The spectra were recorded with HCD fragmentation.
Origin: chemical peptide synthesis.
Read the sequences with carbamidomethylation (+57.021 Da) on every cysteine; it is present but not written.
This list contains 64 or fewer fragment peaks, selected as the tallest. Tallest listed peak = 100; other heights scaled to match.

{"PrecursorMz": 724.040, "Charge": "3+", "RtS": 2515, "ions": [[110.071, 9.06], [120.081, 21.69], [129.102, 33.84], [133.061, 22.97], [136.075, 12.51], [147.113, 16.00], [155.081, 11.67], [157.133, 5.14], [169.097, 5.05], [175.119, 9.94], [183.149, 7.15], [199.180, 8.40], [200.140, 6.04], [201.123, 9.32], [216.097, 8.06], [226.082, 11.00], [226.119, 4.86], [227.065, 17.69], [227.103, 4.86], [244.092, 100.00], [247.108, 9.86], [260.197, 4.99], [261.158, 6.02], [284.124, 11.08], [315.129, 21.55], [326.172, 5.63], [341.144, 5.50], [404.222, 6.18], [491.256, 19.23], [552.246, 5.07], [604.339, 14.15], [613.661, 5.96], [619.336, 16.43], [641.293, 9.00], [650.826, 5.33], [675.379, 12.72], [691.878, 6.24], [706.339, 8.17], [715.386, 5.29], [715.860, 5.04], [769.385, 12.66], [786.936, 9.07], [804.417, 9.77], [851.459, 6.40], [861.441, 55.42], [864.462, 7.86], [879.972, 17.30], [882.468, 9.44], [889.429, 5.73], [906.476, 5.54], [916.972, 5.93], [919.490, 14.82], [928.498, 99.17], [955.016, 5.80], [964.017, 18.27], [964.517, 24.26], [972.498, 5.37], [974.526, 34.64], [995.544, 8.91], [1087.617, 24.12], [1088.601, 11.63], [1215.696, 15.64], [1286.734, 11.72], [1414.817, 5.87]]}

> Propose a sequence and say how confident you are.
{"DQAPGEGTQAKLLGEALSTAGR": "secure, 99%"}

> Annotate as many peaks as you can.
- 155.08: internal-PG
- 169.10: internal-AP
- 175.12: y1
- 200.14: internal-AK
- 201.12: internal-LS
- 216.10: a2
- 226.08: b2-H2O
- 226.12: internal-APG
- 227.07: b2-NH3
- 244.09: b2
- 284.12: internal-PGE
- 315.13: b3
- 341.14: internal-PGEG
- 404.22: y4
- 491.26: y5
- 604.34: y6
- 619.34: y19^3
- 675.38: y7
- 786.94: y16^2
- 804.42: y8
- 851.46: y17^2
- 861.44: y9
- 879.97: y18^2
- 919.49: y19-H2O^2
- 928.50: y19^2
- 955.02: y20-H2O^2
- 964.02: y20^2
- 964.52: y20^2+i
- 974.53: y10
- 1087.62: y11
- 1215.70: y12
- 1286.73: y13
- 1414.82: y14